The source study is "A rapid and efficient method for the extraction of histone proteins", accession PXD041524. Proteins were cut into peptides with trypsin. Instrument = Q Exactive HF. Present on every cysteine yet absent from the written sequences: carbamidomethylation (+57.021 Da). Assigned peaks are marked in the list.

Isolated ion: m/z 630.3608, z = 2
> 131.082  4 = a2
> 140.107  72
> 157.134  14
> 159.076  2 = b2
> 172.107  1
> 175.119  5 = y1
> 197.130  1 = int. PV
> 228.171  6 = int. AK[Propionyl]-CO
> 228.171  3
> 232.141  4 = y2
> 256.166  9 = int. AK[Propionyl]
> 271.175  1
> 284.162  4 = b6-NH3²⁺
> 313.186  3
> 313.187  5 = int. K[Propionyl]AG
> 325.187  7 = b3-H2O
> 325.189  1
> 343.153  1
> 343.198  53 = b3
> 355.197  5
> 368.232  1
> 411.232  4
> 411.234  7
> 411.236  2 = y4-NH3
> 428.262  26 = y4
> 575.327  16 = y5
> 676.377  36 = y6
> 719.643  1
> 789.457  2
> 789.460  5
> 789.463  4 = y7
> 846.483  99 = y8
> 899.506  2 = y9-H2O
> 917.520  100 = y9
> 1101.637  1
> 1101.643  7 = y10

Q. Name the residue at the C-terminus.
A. Arginine, R.

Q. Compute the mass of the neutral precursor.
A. 1258.707 Da; that is (m/z − 1.00728) times 2.

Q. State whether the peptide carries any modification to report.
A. Yes - propionylation on K3.

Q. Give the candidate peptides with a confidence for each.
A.
#1 SAK[Propionyl]AGLTFPVGR: fairly high, 90%

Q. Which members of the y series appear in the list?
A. y1, y2, y4, y5, y6, y7, y8, y9 and y10.

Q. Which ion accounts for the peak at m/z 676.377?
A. Peak at m/z 676.377, assigned y6: the last 6 residues (TFPVGR), charge 1+.

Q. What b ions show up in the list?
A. b2 and b3.